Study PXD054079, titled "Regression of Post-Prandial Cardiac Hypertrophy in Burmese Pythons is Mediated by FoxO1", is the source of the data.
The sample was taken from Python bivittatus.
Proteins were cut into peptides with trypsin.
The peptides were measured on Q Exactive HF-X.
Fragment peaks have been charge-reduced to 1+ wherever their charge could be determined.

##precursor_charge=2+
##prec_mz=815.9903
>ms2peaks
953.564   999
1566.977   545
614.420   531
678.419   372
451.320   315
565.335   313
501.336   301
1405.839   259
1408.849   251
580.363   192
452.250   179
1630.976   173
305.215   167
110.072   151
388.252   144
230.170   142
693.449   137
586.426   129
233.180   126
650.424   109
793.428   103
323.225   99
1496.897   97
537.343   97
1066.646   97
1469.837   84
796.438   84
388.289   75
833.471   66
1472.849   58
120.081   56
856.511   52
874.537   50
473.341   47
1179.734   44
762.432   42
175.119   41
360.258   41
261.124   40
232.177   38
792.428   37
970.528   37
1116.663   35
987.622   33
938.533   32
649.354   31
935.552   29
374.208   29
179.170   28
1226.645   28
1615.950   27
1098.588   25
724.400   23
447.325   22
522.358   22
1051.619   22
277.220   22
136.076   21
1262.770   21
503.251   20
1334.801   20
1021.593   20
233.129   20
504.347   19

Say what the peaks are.
- 451.320: y1
- 580.363: y2
- 693.449: y3
- 856.511: y4
- 953.564: y5
- 1066.646: y6
- 1179.734: y7
- 452.250: b1
- 565.335: b2
- 678.419: b3
- 938.533: b5
- 1051.619: b6
- 935.552: y5-H2O
- 501.336: b2-CH4SO
- 614.420: b3-CH4SO
- 874.537: b5-CH4SO
- 987.622: b6-CH4SO
- 1116.663: b7-CH4SO
- 537.343: a2
- 650.424: a3
- 1630.976: parent
- 233.129: int. PY-CO
- 261.124: int. PY
- 374.208: int. IPY
- 503.251: int. PYIE
- 136.076: immonium Y
- 305.215: cleaved tag

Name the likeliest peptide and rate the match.
- [+304.2071]-M[+15.9949]LIPYIEK[+304.2071]: 0.99

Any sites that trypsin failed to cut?
None.